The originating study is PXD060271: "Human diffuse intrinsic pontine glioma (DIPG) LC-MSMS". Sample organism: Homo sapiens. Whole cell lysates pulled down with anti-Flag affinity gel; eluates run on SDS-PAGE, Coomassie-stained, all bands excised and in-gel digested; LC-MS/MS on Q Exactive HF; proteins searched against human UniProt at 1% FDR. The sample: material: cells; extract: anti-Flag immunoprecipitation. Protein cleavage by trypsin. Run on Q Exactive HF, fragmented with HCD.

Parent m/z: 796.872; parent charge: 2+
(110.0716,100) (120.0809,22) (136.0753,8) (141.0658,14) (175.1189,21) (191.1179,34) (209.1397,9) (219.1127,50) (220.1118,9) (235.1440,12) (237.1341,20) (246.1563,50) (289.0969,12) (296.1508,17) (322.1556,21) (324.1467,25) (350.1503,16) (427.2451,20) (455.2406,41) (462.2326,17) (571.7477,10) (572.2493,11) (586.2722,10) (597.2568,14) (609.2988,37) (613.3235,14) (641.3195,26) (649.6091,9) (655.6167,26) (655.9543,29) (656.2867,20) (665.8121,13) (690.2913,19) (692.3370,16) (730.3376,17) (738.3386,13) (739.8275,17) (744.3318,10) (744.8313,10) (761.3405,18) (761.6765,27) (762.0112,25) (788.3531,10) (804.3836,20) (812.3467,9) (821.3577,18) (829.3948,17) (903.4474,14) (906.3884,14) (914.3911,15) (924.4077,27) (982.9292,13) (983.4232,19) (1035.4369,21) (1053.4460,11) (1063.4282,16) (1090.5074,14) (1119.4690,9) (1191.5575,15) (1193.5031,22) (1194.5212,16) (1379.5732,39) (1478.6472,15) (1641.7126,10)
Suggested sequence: NC(+71.04)LTNFHGMDLTR
Reliability: 75%
Other candidates: none of these 25%
Neutral mass: 1591.729 Da
Fragment assignments: 110.0716 -> imm. H, 120.0809 -> imm. F, 175.1189 -> y1, 289.0969 -> b2, 692.3370 -> y6, 788.3531 -> precursor-NH3 2+, 829.3948 -> y7, 1090.5074 -> y9, 1191.5575 -> y10